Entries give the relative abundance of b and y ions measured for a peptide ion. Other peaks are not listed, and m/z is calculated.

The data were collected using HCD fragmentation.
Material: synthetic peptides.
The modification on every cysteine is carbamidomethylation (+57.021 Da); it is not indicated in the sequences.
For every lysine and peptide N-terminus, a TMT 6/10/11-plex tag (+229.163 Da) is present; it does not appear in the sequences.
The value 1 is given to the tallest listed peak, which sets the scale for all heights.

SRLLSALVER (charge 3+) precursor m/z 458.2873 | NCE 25
175.119	0.79 [y1]
237.155	0.19 [b2^2+]
258.661	0.04 [y4^2+]
293.697	0.04 [b3^2+]
304.162	0.04 [y2]
337.695	0.02 [y6^2+]
350.239	0.03 [b4^2+]
393.755	0.06 [b5^2+]
403.230	0.16 [y3]
429.274	0.12 [b6^2+]
485.816	0.34 [b7^2+]
516.314	0.13 [y4]
535.350	0.43 [b8^2+]
586.387	0.06 [b3]
587.351	0.11 [y5]
599.871	1.00 [b9^2+]
674.383	0.15 [y6]
787.467	0.04 [y7]
900.551	0.04 [y8]

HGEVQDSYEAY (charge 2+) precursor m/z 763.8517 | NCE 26
182.081	0.10 [y1]
253.118	0.09 [y2]
367.229	0.04 [b1]
382.161	0.02 [y3]
390.714	0.06 [b5^2+]
448.227	0.15 [b6^2+]
491.743	0.42 [b7^2+]
545.224	0.01 [y4]
553.293	0.08 [b3]
573.275	0.12 [b8^2+]
637.796	1.00 [b9^2+]
652.362	0.15 [b4]
673.315	0.41 [b10^2+]
780.420	0.20 [b5]
895.447	0.22 [b6]
982.479	0.28 [b7]
1145.542	0.18 [b8]
1274.585	0.16 [b9]
1345.622	0.03 [b10]

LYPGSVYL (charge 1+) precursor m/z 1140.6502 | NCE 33
295.165	0.04 [y2]
343.254	0.74 [b1]
506.318	1.00 [b2]
603.370	0.03 [b3]
635.340	0.22 [y6]
660.392	0.11 [b4]
747.424	0.30 [b5]
798.403	0.12 [y7]
846.492	0.20 [b6]
1009.556	0.12 [b7]

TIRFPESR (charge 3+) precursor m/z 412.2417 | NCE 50
175.119	0.67 [y1]
244.627	0.03 [y4^2+]
262.151	0.79 [y2]
300.705	0.24 [b3^2+]
331.218	1.00 [b1]
391.194	0.15 [y3]
444.302	0.25 [b2]
488.246	0.28 [y4]
635.315	0.09 [y5]

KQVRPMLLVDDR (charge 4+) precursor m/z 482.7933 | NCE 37
175.119	0.63 [y1]
290.146	1.00 [y2]
294.218	0.04 [b1^2+]
324.224	0.08 [b4^3+]
358.247	0.12 [b2^2+]
400.255	0.08 [b6^3+]
405.173	0.09 [y3]
407.781	0.08 [b3^2+]
437.949	0.11 [b7^3+]
475.644	0.27 [b8^3+]
479.755	0.02 [y8^2+]
485.832	0.04 [b4^2+]
504.241	0.16 [y4]
508.667	0.10 [b9^3+]
547.009	0.74 [b10^3+]
585.352	0.19 [b11^3+]
599.878	0.07 [b6^2+]
607.340	0.02 [y10^2+]
617.325	0.16 [y5]
656.420	0.19 [b7^2+]
671.369	0.03 [y11^2+]
712.962	0.20 [b8^2+]
730.409	0.09 [y6]
762.497	0.03 [b9^2+]
820.010	0.02 [b10^2+]
861.450	0.03 [y7]
958.503	0.11 [y8]

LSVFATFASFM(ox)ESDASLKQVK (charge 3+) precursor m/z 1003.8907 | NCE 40
343.254	0.83 [b1]
376.276	1.00 [y1]
430.286	0.95 [b2]
475.344	0.34 [y2]
480.834	0.08 [y4^2+]
529.355	0.90 [b3]
537.376	0.10 [y5^2+]
580.892	0.12 [y6^2+]
603.403	0.41 [y3]
616.411	0.58 [y7^2+]
676.423	0.94 [b4]
717.440	0.14 [y9^2+]
747.460	0.81 [b5]
781.961	0.15 [y10^2+]
848.508	0.75 [b6]
960.661	0.25 [y4]
995.576	0.27 [b7]
1066.613	0.27 [b8]
1153.646	0.23 [b9]
1160.777	0.17 [y6]
1231.814	0.10 [y7]
1346.841	0.09 [y8]